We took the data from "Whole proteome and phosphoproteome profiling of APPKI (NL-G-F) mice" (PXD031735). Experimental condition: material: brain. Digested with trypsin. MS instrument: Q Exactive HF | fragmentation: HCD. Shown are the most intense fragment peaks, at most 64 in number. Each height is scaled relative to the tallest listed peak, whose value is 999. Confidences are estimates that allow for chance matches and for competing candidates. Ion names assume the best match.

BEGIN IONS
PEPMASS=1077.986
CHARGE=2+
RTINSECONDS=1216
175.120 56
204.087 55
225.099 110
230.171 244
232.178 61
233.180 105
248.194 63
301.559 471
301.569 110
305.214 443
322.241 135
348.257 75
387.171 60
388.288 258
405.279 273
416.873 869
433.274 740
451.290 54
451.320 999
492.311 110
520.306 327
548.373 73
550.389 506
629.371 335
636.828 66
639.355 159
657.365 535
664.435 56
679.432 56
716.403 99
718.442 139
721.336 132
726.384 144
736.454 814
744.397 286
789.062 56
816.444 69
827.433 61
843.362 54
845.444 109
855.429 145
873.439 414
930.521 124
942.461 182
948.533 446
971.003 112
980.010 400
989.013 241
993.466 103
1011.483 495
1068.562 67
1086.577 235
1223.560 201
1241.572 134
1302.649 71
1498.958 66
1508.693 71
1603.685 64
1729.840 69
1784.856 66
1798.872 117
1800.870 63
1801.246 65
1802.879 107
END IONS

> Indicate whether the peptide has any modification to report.
Yes, namely a TMTpro tag on the N-terminus, phosphorylation on S6, phosphorylation on S7 and a TMTpro tag on K13.

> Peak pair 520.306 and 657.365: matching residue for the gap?
Delta = 137.059; match: histidine (H) (residue mass 137.059).

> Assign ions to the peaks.
225.099 (internal-SH), 305.214 (cleaved tag), 405.279 (a1+), 433.274 (b1+), 451.320 (y1+), 492.311 (a2+), 520.306 (b2+), 550.389 (y2+), 629.371 (a3+), 639.355 (b3-H2O+), 657.365 (b3+), 679.432 (y3+), 716.403 (a4+), 718.442 (y4-H2O+), 726.384 (b4-H2O+), 736.454 (y4+), 744.397 (b4+), 845.444 (a5+), 855.429 (b5-H2O+), 873.439 (b5+), 930.521 (y6-H2O+), 942.461 (b6-H3PO4+), 948.533 (y6+)

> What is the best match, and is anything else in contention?
[+304.2071]-QSHSES[+79.9663]S[+79.9663]PDGEVK[+304.2071] - 99%

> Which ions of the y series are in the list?
y1, y2, y3, y4 and y6.

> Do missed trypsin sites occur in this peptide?
There are none.

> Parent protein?
Serine/arginine repetitive matrix protein 2 (Srrm2, Q8BTI8), residues 845 to 857.